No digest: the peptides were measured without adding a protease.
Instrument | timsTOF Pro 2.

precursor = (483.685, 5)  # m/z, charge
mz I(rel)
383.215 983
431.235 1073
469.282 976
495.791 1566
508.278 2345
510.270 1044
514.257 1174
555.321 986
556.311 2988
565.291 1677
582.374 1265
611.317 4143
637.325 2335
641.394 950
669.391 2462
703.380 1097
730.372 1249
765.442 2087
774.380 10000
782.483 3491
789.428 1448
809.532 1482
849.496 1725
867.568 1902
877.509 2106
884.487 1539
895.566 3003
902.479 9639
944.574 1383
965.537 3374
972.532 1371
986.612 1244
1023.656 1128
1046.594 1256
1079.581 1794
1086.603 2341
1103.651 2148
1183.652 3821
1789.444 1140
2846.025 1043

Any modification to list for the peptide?
No reportable modification.

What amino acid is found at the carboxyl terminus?
Histidine (H)

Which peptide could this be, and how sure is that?
AHSPSRKLILKPAIKYTRPTH, 99%

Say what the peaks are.
* 469.282 = int PSRK
* 495.791 = b9++
* 508.278 = y8++
* 510.270 = y4+
* 582.374 = int PSRKL
* 611.317 = y5+
* 774.380 = y6+
* 849.496 = a8+
* 877.509 = b8+
* 884.487 = y7-H2O+
* 902.479 = y7+
* 944.574 = b17-NH3++
* 972.532 = b9-H2O+
* 1086.603 = y9+
* 1103.651 = b10+
* 1183.652 = y10+